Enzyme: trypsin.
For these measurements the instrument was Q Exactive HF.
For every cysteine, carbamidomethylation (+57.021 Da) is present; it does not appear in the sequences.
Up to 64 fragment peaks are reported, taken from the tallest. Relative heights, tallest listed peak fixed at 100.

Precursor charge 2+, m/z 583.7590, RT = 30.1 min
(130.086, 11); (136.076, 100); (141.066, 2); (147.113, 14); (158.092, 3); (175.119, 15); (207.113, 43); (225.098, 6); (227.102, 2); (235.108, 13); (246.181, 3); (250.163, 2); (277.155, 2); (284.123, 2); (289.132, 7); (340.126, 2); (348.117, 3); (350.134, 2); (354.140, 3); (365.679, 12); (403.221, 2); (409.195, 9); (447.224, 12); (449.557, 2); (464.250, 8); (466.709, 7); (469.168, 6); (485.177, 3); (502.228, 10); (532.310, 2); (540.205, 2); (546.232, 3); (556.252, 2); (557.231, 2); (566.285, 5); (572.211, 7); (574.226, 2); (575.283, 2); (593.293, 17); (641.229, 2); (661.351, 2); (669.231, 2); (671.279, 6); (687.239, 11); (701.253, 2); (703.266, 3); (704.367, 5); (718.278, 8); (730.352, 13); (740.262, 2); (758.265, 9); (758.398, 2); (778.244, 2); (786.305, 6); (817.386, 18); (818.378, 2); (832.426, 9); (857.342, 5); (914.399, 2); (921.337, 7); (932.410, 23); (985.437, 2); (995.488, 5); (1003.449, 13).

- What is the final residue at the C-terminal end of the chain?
  K, lysine.

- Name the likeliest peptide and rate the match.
  YADSHEW(diox)VK
Posterior probability: 0.90

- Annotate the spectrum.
  y1 +K 147.113, y2 +V 246.181, y3 +W(diox) 464.250, y4 +E 593.293, y5 +H 730.352, y5(2+) 365.679, y6 +S 817.386, y6(2+) 409.195, y7 +D 932.410, y7(2+) 466.709, y8 +A 1003.449, y8(2+) 502.228, b2 +YA 235.108, b3 +D 350.134, b5 +SH 574.226, b6 +E 703.266, b7 +W(diox) 921.337, y1-NH3 130.086, y3-NH3 447.224, y4-H2O 575.283, y7-H2O 914.399, y8-H2O 985.437, a2 207.113, a5 546.232, int(SH) 225.098, int(DSH) 340.126, int(EW(diox)) 348.117, int(SHE) 354.140, int(DSHE) 469.168, int(HEW(diox)) 485.177, int(SHEW(diox)) 572.211, imm Y 136.076